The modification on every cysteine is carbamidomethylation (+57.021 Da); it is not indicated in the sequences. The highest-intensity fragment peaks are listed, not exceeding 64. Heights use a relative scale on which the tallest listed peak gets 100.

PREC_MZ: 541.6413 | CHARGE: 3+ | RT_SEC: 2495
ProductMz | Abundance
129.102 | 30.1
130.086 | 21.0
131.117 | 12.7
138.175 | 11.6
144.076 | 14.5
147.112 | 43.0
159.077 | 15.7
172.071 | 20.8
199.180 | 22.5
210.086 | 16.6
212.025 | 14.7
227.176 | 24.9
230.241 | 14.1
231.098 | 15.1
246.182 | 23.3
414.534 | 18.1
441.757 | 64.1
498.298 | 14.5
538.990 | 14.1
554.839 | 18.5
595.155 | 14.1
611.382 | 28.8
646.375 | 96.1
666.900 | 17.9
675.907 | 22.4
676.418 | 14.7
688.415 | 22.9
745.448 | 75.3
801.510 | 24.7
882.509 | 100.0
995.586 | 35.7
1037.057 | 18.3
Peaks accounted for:
882.509: y8
646.375: y6
745.448: y7
441.757: y8++
147.112: y1
995.586: y9
129.102: y1-H2O
611.382: y11++
227.176: int. IL
246.182: y2
199.180: int. IL-CO
675.907: y12++
130.086: y1-NH3
172.071: b2
554.839: y10++
666.900: y12-H2O++
159.077: int. GT
231.098: int. TE
144.076: a2
498.298: y9++
Top candidate: NGTEILIHVGLETVK, 99%
Chemical formula: C72H123N19O23
Calculated monoisotopic mass: 1621.9039 Da
Precursor mass error: -1.1 ppm
Matched intensity: 78%
Backbone bonds with an ion: 10 of 14
Order not fixed by the main ion series: N1-G2, G10-T13

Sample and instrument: enzyme=trypsin. Fragmentation was carried out by HCD, with Q Exactive HF as the instrument.